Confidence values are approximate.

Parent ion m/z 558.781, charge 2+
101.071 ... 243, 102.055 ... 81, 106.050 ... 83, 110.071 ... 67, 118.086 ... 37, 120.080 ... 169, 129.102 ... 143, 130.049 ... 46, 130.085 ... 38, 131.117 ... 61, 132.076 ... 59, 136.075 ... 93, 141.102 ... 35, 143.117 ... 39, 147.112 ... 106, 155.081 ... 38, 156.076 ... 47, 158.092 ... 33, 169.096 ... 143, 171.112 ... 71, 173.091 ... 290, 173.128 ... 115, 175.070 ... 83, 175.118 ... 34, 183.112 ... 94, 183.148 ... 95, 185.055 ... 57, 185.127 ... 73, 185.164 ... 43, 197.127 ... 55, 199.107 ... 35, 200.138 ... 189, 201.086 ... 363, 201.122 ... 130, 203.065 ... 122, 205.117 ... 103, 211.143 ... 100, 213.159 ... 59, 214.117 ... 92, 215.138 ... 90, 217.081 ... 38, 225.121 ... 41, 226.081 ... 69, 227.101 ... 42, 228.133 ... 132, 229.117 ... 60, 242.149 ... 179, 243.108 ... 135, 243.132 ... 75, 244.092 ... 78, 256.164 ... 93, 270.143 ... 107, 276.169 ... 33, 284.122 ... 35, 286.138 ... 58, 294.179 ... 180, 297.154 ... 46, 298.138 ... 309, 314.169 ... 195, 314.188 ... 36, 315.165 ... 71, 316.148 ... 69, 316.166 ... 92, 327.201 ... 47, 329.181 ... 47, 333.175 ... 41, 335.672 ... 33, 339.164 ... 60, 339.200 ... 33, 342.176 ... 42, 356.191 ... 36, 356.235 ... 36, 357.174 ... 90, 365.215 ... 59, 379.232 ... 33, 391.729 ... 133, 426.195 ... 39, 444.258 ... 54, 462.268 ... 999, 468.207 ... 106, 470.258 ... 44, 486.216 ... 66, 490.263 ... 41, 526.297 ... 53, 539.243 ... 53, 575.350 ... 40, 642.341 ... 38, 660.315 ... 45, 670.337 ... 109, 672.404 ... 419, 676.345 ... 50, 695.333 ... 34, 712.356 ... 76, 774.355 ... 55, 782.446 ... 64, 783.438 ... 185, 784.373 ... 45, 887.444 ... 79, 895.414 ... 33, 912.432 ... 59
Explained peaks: y1 +S at 106.05; y2 +V at 205.12; y3 +Q at 333.18; b2 +AE at 201.09; b3 +L at 314.17; b5 +GD at 486.22; b7 +AL at 670.34; b8 +N at 784.37; b9 +Q at 912.43; y3-H2O at 315.17; y3-NH3 at 316.15; b5-H2O at 468.21; b6-H2O at 539.24; b9-NH3 at 895.41; a2 at 173.09; a7 at 642.34; imm. Q at 101.07; imm. E at 102.06
Interpretation: AELGDALNQVS
P(correct): 99%
PTMs: none | Calculated monoisotopic mass: 1115.5459 Da | Explained intensity: 22% | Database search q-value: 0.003 | Protein match: Rootletin-like isoform X1 (LOC116290534, A0A6P8HCS5) | Position in protein: 876-886 | Precursor neutral mass: 1115.547 Da | Specificity: one end was not made by the enzyme

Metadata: Source organism: Actinia fragacea. Experimental condition: extract: SDT buffer protein extract, trypsin digest. Enzyme: trypsin. The instrument in this experiment was Q Exactive HF.